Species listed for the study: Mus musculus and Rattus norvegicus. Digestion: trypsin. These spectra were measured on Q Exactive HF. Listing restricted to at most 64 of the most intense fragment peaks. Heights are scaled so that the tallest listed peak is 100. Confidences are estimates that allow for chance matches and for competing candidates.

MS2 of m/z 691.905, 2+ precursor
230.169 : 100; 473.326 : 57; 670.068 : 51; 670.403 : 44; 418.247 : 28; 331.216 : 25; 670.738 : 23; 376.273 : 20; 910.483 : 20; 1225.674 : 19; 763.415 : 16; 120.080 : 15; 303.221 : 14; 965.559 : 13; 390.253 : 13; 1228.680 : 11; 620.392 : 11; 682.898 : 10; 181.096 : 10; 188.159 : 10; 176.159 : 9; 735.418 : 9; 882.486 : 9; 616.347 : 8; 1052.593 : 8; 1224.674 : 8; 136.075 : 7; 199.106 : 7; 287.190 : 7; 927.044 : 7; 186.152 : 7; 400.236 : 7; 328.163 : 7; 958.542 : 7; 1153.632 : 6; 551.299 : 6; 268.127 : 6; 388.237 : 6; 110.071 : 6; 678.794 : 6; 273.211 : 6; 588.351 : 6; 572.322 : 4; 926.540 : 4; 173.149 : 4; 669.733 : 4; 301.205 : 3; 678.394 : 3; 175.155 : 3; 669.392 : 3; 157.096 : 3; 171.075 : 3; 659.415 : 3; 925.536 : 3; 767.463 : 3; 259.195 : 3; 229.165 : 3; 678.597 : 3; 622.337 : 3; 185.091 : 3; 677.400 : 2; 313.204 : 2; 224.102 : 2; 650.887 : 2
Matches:
1) (tmt)-TSPTFFPK(tmt): 0.99
Chemical formula: C61[13C]8H105N11[15N]2O16
Calculated mass: 1381.8011 Da
Explained intensity: 54%
Bond coverage: 6 of 7
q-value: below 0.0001
Observed mass: 1381.795 Da
Residues the ladder does not order: P3-T4
Peak labels: 120.08: imm. F, 230.17: cleaved tag, 303.22: a1, 331.22: b1, 376.27: y1, 390.25: a2, 400.24: b2-H2O, 418.25: b2, 473.33: y2, 588.35: a4, 616.35: b4, 620.39: y3, 682.90: parent-H2O²⁺, 735.42: a5, 763.42: b5, 767.46: y4, 882.49: a6, 910.48: b6, 965.56: y6, 1052.59: y7